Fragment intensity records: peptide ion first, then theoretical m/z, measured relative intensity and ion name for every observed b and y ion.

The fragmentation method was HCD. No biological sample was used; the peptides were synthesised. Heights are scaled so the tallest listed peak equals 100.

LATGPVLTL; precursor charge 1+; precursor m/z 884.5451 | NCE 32
185.128 : 12% = b2
233.150 : 12% = y2
286.176 : 9% = b3
343.198 : 22% = b4
346.234 : 18% = y3
539.319 : 100% = b6
542.355 : 61% = y5
599.376 : 23% = y6
652.403 : 44% = b7
700.424 : 23% = y7
753.451 : 18% = b8

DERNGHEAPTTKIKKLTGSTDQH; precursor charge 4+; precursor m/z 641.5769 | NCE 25
156.077 : 33% = y1
419.676 : 33% = b7(2+)
455.194 : 100% = b8(2+)
552.309 : 33% = y15(3+)
606.999 : 33% = b16(3+)
760.724 : 100% = b21(3+)
803.410 : 33% = b22(3+)
827.960 : 67% = y15(2+)

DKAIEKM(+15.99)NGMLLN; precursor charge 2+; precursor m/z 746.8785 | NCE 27
133.061 : 36% = y1
244.129 : 29% = b2
246.145 : 46% = y2
315.166 : 26% = b3
359.229 : 11% = y3
428.250 : 43% = b4
557.293 : 28% = b5
567.768 : 25% = b10(2+)
624.310 : 89% = b11(2+)
661.334 : 4% = y6
680.852 : 100% = b12(2+)
685.388 : 11% = b6
689.365 : 20% = y12(2+)
832.423 : 7% = b7
936.464 : 15% = y8
946.466 : 8% = b8
1003.488 : 4% = b9
1065.507 : 22% = y9
1134.528 : 24% = b10
1178.591 : 12% = y10
1247.612 : 24% = b11
1249.628 : 14% = y11

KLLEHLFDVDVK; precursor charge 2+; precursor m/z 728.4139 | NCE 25
147.113 : 27% = y1
242.186 : 6% = b2
246.181 : 100% = y2
355.270 : 8% = b3
361.208 : 13% = y3
460.277 : 43% = y4
484.313 : 14% = b4
486.761 : 3% = y8(2+)
498.779 : 2% = b8(2+)
548.313 : 3% = b9(2+)
551.282 : 2% = y9(2+)
575.304 : 7% = y5
605.827 : 34% = b10(2+)
607.824 : 27% = y10(2+)
621.372 : 13% = b5
655.361 : 22% = b11(2+)
664.366 : 28% = y11(2+)
722.372 : 16% = y6
734.456 : 17% = b6
835.456 : 13% = y7
881.524 : 7% = b7
972.515 : 27% = y8
996.551 : 35% = b8
1095.620 : 11% = b9
1101.557 : 18% = y9
1210.647 : 94% = b10
1214.642 : 20% = y10
1309.715 : 23% = b11
1327.726 : 6% = y11

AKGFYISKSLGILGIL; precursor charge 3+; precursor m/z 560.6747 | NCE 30
132.102 : 100% = y1
200.139 : 14% = b2
245.186 : 17% = y2
302.207 : 7% = y3
404.229 : 10% = b4
415.292 : 3% = y4
567.293 : 17% = b5
576.824 : 17% = b11(2+)
633.366 : 59% = b12(2+)
680.377 : 41% = b6
689.908 : 7% = b13(2+)
718.419 : 76% = b14(2+)
767.409 : 10% = b7
774.961 : 14% = b15(2+)
1152.641 : 7% = b11
1265.725 : 7% = b12
1435.831 : 3% = b14

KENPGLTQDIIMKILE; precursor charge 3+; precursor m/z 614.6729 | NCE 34
148.060 : 100% = y1
258.145 : 8% = b2
261.145 : 48% = y2
263.635 : 9% = b5(2+)
320.177 : 3% = b6(2+)
370.701 : 17% = b7(2+)
372.188 : 51% = b3
373.728 : 12% = y6(2+)
374.229 : 16% = y3
434.730 : 3% = b8(2+)
469.241 : 3% = b4
492.243 : 23% = b9(2+)
502.324 : 43% = y4
526.262 : 39% = b5
548.785 : 13% = b10(2+)
551.812 : 3% = y9(2+)
605.327 : 8% = b11(2+)
633.364 : 76% = y5
639.346 : 77% = b6
670.848 : 3% = b12(2+)
734.895 : 4% = b13(2+)
735.915 : 3% = y13(2+)
740.394 : 29% = b7
746.448 : 71% = y6
791.437 : 23% = b14(2+)
847.979 : 5% = b15(2+)
859.532 : 12% = y7
868.452 : 9% = b8
974.559 : 12% = y8
983.479 : 77% = b9
1096.563 : 21% = b10
1102.618 : 1% = y9
1209.647 : 8% = b11
1340.688 : 5% = b12

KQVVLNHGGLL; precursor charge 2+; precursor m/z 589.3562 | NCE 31
132.102 : 7% = y1
245.186 : 9% = y2
257.161 : 21% = b2
356.229 : 33% = b3
359.229 : 4% = y4
410.245 : 19% = b7(2+)
438.756 : 31% = b8(2+)
455.298 : 17% = b4
467.267 : 100% = b9(2+)
496.288 : 38% = y5
523.809 : 79% = b10(2+)
568.382 : 11% = b5
610.331 : 40% = y6
682.425 : 11% = b6
723.415 : 42% = y7
819.484 : 16% = b7
822.483 : 58% = y8
876.505 : 5% = b8
921.552 : 86% = y9
933.526 : 6% = b9
1046.611 : 2% = b10
1049.610 : 33% = y10

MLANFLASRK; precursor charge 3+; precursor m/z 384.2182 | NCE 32
147.113 : 5% = y1
231.145 : 3% = y4(2+)
245.132 : 12% = b2
287.687 : 2% = y5(2+)
303.214 : 2% = y2
316.169 : 7% = b3
361.221 : 7% = y6(2+)
390.246 : 18% = y3
418.243 : 9% = y7(2+)
430.212 : 7% = b4
453.761 : 7% = y8(2+)
461.283 : 100% = y4
510.303 : 1% = y9(2+)
574.367 : 44% = y5
577.280 : 4% = b5
721.436 : 21% = y6
835.478 : 12% = y7
906.516 : 5% = y8

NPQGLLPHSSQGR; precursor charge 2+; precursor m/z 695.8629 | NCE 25
175.119 : 1% = y1
212.103 : 3% = b2
232.140 : 1% = y2
340.162 : 9% = b3
397.183 : 6% = b4
447.231 : 2% = y4
510.267 : 18% = b5
526.286 : 1% = y10(2+)
534.263 : 5% = y5
590.315 : 28% = y11(2+)
623.351 : 42% = b6
638.841 : 36% = y12(2+)
671.322 : 2% = y6
720.404 : 2% = b7
768.375 : 100% = y7
857.463 : 2% = b8
881.459 : 23% = y8
944.495 : 2% = b9
994.543 : 5% = y9
1051.564 : 26% = y10
1179.623 : 4% = y11

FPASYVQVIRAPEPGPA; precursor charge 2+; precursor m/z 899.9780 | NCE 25
187.108 : 26% = y2
244.129 : 6% = y3
245.128 : 13% = b2
316.166 : 14% = b3
341.182 : 100% = y4
403.198 : 12% = b4
470.225 : 2% = y5
566.261 : 14% = b5
567.277 : 25% = y6
616.843 : 2% = b11(2+)
638.314 : 22% = y7
665.329 : 24% = b6
729.891 : 11% = b13(2+)
778.417 : 6% = b14(2+)
793.388 : 15% = b7
794.416 : 45% = y8
806.928 : 13% = b15(2+)
826.444 : 15% = y16(2+)
855.454 : 4% = b16(2+)
892.456 : 19% = b8
907.500 : 45% = y9
1005.540 : 15% = b9
1006.568 : 29% = y10
1134.627 : 46% = y11
1161.641 : 18% = b10
1232.679 : 22% = b11
1233.695 : 36% = y12
1329.731 : 2% = b12
1396.758 : 11% = y13
1458.774 : 42% = b13
1483.790 : 10% = y14
1554.828 : 6% = y15
1555.827 : 3% = b14
1612.848 : 3% = b15

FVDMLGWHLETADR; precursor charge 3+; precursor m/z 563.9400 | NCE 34
175.119 : 50% = y1
247.144 : 26% = b2
361.183 : 6% = y3
362.171 : 27% = b3
421.212 : 72% = y7(2+)
462.231 : 27% = y4
514.251 : 12% = y8(2+)
542.762 : 50% = y9(2+)
591.273 : 49% = y5
599.304 : 27% = y10(2+)
664.824 : 22% = y11(2+)
665.318 : 15% = b11(2+)
704.357 : 100% = y6
722.338 : 57% = y12(2+)
771.872 : 16% = y13(2+)
841.416 : 88% = y7
1027.496 : 22% = y8
1084.517 : 64% = y9
1197.601 : 6% = y10

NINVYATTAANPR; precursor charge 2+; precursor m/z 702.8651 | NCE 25
228.134 : 38% = b2
272.172 : 13% = y2
342.177 : 39% = b3
386.215 : 10% = y3
441.246 : 38% = b4
457.252 : 11% = y4
482.746 : 1% = y9(2+)
528.289 : 11% = y5
589.302 : 5% = y11(2+)
604.309 : 7% = b5
629.337 : 16% = y6
675.346 : 14% = b6
730.384 : 35% = y7
776.394 : 3% = b7
801.421 : 45% = y8
964.485 : 100% = y9
1019.516 : 2% = b10
1063.553 : 17% = y10
1177.596 : 40% = y11

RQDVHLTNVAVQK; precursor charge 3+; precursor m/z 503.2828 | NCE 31
147.113 : 25% = y1
275.171 : 19% = y2
318.664 : 91% = b5(2+)
374.240 : 11% = y3
375.206 : 21% = b6(2+)
400.194 : 77% = b3
425.730 : 21% = b7(2+)
445.277 : 15% = y4
482.752 : 73% = b8(2+)
499.262 : 64% = b4
505.293 : 14% = y9(2+)
532.286 : 100% = b9(2+)
544.345 : 8% = y5
554.827 : 22% = y10(2+)
567.804 : 98% = b10(2+)
617.339 : 16% = b11(2+)
636.321 : 48% = b5
658.388 : 18% = y6
681.368 : 2% = b12(2+)
749.405 : 6% = b6
759.436 : 40% = y7
850.453 : 2% = b7
872.520 : 20% = y8
964.496 : 1% = b8
1134.601 : 2% = b10
1233.670 : 1% = b11

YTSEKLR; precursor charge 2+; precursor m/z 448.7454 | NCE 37
175.119 : 55% = y1
265.118 : 8% = b2
288.203 : 13% = y2
316.690 : 16% = y5(2+)
367.214 : 12% = y6(2+)
416.298 : 29% = y3
545.341 : 23% = y4
632.373 : 100% = y5
733.420 : 65% = y6